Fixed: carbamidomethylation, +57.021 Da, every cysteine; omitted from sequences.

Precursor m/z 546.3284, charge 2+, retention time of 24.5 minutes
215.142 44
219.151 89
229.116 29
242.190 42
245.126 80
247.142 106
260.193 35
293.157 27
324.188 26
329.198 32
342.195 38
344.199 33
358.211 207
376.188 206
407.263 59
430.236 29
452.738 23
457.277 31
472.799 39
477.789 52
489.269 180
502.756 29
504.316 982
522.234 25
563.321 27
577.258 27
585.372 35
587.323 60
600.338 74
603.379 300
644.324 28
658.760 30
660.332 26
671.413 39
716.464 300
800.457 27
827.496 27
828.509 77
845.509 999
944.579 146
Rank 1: FVELVPFLK (0.99)
Modified residues: none | Calculated mass: 1090.6427 Da | Mass error: -0.4 ppm | Cleavages seen: 7 of 8 | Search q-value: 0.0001 | Source protein: Importin beta-like protein KAP120 (KAP120, Q02932) | Position in protein: 711-719 | Organism: Saccharomyces cerevisiae | Order not fixed by the main ion series: L8-K9
Peak assignments: 260.193 -> y2 +LK, 407.263 -> y3 +F, 504.316 -> y4 +P, 603.379 -> y5 +V, 716.464 -> y6 +L, 845.509 -> y7 +E, 944.579 -> y8 +V, 472.799 -> y8 2+, 247.142 -> b2 +FV, 376.188 -> b3 +E, 489.269 -> b4 +L, 242.190 -> y2-H2O, 827.496 -> y7-H2O, 219.151 -> a2, 229.116 -> VE internal, 245.126 -> PF internal, 324.188 -> VEL-H2O internal, 342.195 -> VEL internal, 344.199 -> VPF internal, 358.211 -> PFL internal, 457.277 -> LVPF internal

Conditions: Sample organism: Saccharomyces cerevisiae. The sample: strain: BY4741; material: isolated vacuoles; genotype: vps35 deletion; time: stationary phase. Protease for the digest: trypsin.